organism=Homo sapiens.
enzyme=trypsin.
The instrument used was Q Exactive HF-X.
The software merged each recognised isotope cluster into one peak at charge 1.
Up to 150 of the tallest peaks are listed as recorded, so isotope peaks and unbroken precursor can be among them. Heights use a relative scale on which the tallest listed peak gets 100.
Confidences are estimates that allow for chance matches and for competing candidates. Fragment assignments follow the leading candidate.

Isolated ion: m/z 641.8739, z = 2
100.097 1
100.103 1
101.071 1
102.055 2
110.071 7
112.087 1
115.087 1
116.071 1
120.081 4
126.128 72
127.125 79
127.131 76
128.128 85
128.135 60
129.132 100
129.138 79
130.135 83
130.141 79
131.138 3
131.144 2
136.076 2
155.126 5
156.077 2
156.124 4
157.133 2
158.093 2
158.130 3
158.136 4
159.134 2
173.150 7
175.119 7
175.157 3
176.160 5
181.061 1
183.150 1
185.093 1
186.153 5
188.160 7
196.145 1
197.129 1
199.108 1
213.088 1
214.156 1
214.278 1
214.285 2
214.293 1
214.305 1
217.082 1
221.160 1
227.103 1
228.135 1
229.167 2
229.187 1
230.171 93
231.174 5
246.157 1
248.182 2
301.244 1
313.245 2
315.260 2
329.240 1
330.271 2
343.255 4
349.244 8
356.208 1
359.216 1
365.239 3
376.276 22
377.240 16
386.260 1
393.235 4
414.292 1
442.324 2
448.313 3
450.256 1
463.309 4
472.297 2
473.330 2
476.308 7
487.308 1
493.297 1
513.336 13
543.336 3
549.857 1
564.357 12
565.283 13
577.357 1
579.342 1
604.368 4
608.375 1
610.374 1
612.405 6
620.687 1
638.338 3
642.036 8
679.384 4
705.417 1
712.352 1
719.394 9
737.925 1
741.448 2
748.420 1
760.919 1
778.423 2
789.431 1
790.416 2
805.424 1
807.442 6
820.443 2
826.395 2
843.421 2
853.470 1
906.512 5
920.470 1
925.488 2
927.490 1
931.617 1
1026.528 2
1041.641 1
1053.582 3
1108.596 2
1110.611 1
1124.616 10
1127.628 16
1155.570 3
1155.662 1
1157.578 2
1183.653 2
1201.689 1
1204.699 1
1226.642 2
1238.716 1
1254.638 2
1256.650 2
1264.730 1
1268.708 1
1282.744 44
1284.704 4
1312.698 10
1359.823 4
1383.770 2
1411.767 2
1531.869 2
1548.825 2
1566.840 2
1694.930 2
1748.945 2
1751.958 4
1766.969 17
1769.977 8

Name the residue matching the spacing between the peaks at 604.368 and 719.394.
They sit 115.026 apart, and that matches aspartate (D) (residue mass 115.027).

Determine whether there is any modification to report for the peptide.
Yes, the peptide carries a TMT 6/10/11-plex tag on the N-terminus and a TMT 6/10/11-plex tag on K7.

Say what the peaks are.
376.276 = y1 | 463.309 = y2 | 564.357 = y3 | 679.384 = y4 | 807.442 = y5 | 906.512 = y6 | 377.240 = b1 | 476.308 = b2 | 604.368 = b3 | 719.394 = b4 | 820.443 = b5 | 789.431 = y5-H2O | 790.416 = y5-NH3 | 349.244 = a1 | 448.313 = a2 | 1282.744 = precursor | 101.071 = imm(Q) | 120.081 = imm(F) | 230.171 = intact tag | 126.128 = tag reporter | 127.125 = tag reporter | 127.131 = tag reporter | 128.128 = tag reporter | 128.135 = tag reporter | 129.132 = tag reporter | 129.138 = tag reporter | 130.135 = tag reporter | 130.141 = tag reporter | 131.138 = tag reporter | 131.144 = tag reporter | 231.174 = intact tag 13C

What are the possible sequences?
(+229.16)-FVQDTSK(+229.16) (confidence 0.99)

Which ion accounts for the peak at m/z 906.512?
m/z 906.512 corresponds to y6, i.e. the last 6 residues (VQDTSK), charge 1+.

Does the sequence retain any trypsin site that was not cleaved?
Missed cleavages: none.

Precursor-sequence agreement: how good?
The expected m/z is 641.8740, making the error -0.2 ppm.